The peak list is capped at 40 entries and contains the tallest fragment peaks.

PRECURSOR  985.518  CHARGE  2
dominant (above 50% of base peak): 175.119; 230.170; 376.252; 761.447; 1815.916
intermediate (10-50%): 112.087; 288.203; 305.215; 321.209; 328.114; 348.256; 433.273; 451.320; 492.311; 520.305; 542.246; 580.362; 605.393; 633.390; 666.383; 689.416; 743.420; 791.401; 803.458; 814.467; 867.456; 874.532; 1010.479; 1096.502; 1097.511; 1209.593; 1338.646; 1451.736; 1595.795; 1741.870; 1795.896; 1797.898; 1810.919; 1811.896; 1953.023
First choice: (+304.21)-AGSLQLSSMSAGNSSLR
ID confidence: confident
Mods: a TMTpro tag on the N-terminus
Monoisotopic mass: 1969.0223 Da
Share of listed intensity explained: 46%
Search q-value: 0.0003
Species: Homo sapiens
Residues whose order the peaks leave open: S7-M9, S10-S14
Assignments: immonium R-NH3 112.087; y1 175.119; y2 288.203; whole tag 305.215; a1 348.256; b1 376.252; b2 433.273; a3 492.311; b3 520.305; a4 605.393; b4 633.390; b5 761.447; y8 791.401; b6 874.532; y11 1096.502; y12 1209.593; b14 1595.795

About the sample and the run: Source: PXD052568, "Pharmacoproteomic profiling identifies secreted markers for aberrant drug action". Taxonomy: Homo sapiens. Sample details: strain: HepaRG. The digestion used trypsin.